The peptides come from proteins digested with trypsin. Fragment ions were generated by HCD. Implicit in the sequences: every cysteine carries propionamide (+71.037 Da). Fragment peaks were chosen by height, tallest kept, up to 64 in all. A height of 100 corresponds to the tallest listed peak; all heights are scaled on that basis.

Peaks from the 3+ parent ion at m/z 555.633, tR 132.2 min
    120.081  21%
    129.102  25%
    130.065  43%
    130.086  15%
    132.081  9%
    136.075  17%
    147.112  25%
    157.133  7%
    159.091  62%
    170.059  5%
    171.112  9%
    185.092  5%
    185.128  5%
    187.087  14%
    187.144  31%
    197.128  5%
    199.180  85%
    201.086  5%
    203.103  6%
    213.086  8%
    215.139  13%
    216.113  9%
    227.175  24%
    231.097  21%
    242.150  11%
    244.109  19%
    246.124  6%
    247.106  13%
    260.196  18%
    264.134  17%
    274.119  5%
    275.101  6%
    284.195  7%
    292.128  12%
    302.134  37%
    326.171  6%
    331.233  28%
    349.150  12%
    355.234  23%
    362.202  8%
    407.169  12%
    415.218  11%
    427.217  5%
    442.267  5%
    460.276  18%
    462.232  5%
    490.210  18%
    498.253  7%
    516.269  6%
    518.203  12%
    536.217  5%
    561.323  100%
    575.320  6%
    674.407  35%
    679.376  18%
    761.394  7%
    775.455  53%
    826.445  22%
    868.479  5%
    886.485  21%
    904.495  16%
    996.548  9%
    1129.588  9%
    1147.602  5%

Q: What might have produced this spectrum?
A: LIQYGWETITEALK [near certain]

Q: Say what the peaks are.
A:
- 129.102: y1-H2O
- 130.086: y1-NH3
- 136.075: imm Y
- 147.112: y1
- 157.133: int. AL-CO
- 159.091: imm W
- 185.128: int. AL
- 187.144: int. TI-CO
- 197.128: int. TI-H2O
- 199.180: a2
- 201.086: int. EA
- 203.103: int. ET-CO
- 213.086: int. ET-H2O
- 215.139: int. TI
- 216.113: int. GW-CO
- 227.175: b2
- 231.097: int. ET
- 242.150: int. IQ
- 244.109: int. GW
- 260.196: y2
- 264.134: int. QY-CO
- 292.128: int. QY
- 302.134: int. TEA
- 331.233: y3
- 349.150: int. QYG
- 355.234: b3
- 407.169: int. YGW
- 415.218: int. ITEA
- 442.267: y4-H2O
- 460.276: y4
- 462.232: int. IQYG
- 536.217: int. YGWE
- 561.323: y5
- 575.320: b5
- 674.407: y6
- 761.394: b6
- 775.455: y7
- 886.485: y8-H2O
- 904.495: y8
- 1129.588: y10-H2O
- 1147.602: y10